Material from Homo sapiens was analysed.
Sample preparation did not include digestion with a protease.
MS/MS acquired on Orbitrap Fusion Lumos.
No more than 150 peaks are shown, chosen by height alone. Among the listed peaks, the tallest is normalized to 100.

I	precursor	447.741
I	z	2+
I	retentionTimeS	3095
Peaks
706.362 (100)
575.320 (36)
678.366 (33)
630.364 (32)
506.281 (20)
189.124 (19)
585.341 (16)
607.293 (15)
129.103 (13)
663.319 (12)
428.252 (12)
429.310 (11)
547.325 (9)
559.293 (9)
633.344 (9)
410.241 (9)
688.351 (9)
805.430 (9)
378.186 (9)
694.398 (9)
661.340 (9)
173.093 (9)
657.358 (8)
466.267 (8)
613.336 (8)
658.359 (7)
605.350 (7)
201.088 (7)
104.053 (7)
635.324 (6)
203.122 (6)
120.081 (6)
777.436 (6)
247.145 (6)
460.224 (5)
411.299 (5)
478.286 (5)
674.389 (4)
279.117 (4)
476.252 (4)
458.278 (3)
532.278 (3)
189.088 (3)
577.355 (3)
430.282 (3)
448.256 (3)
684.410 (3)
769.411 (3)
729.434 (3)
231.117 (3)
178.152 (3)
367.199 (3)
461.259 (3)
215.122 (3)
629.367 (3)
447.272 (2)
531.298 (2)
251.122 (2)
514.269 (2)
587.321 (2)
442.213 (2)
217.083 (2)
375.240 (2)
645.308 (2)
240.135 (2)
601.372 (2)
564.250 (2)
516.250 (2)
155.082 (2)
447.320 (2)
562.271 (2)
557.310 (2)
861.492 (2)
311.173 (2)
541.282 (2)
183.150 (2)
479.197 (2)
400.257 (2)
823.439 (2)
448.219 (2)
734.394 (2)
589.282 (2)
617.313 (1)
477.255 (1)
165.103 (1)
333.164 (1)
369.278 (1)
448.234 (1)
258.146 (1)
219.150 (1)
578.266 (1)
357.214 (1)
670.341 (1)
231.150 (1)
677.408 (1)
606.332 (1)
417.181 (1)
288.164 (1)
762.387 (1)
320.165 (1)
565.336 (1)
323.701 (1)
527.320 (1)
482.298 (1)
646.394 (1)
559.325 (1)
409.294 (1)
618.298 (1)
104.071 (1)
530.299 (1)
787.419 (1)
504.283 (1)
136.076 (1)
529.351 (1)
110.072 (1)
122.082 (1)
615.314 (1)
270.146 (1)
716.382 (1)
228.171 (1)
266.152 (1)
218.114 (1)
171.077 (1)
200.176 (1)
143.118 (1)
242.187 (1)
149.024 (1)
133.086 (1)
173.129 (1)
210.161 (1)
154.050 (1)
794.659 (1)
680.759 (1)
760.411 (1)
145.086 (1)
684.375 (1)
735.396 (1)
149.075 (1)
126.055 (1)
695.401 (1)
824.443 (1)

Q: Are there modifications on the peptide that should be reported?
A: The answer is no.

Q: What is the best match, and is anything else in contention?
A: AEKVFMVA
Chance of being right: 0.99

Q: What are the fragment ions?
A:
| m/z | ion |
|---|---|
| 189.124 | y2 +VA |
| 320.165 | y3 +M |
| 694.398 | y6 +KVF |
| 823.439 | y7 +E |
| 201.088 | b2 +AE |
| 428.252 | b4 +KV |
| 575.320 | b5 +F |
| 288.164 | b5++ |
| 706.362 | b6 +M |
| 805.430 | b7 +V |
| 311.173 | b3-H2O |
| 410.241 | b4-H2O |
| 557.310 | b5-H2O |
| 688.351 | b6-H2O |
| 787.419 | b7-H2O |
| 173.093 | a2 |
| 400.257 | a4 |
| 547.325 | a5 |
| 678.366 | a6 |
| 777.436 | a7 |
| 357.214 | internal EKV |
| 375.240 | internal KVF |
| 378.186 | internal VFM |
| 477.255 | internal VFMV |
| 504.283 | internal EKVF |
| 506.281 | internal KVFM |
| 104.053 | Imm-M |
| 120.081 | Imm-F |
| 695.401 | y6 13C |
| 824.443 | y7 13C |